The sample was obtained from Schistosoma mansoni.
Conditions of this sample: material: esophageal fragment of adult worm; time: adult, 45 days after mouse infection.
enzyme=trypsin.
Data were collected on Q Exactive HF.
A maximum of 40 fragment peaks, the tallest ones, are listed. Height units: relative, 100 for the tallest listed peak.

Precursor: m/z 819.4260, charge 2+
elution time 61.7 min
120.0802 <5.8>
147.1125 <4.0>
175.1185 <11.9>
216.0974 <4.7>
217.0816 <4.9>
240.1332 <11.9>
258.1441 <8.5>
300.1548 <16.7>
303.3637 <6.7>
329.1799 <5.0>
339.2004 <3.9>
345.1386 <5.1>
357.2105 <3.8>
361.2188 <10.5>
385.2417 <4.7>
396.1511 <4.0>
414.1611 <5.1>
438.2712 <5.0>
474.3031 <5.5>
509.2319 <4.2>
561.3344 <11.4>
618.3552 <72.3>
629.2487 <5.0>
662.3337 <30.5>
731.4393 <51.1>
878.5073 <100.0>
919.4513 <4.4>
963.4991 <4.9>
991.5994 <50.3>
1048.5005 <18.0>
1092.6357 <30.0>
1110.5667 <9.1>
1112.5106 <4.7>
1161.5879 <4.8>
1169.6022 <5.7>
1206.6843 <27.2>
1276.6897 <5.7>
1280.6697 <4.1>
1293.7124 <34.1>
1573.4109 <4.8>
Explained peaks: 878.5073: y8; 618.3552: y6; 731.4393: y7; 991.5994: y9; 1293.7124: y12; 1092.6357: y10; 1206.6843: y11; 175.1185: y1; 561.3344: y5; 361.2188: y3; 120.0802: Imm-F; 1276.6897: y12-NH3; 474.3031: y4; 345.1386: b3; 414.1611: b4-H2O; 329.1799: int NTL; 629.2487: b6-H2O; 217.0816: b2; 216.0974: int QS
Top hit: TDQSNTLFIGSISVR
Est. probability: 99%
Other contenders: nothing close
Modifications: none
Formula: C70H116N20O25
Calculated monoisotopic mass: 1636.8420 Da
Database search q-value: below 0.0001
Protein match: Dolichyl-diphosphooligosaccharide--protein glycosyltransferase subunit 2 (G4LWX4)
Species: Schistosoma mansoni
Order not fixed by the main ion series: T1-D2, S13-V14
Likely also present: ASVVAVFSTLPTTESK (2+), giving 147.1125: y1; 258.1441: b3; 357.2105: b4; 662.3337: y6; 963.4991: y9; 1110.5667: y10; 1280.6697: y12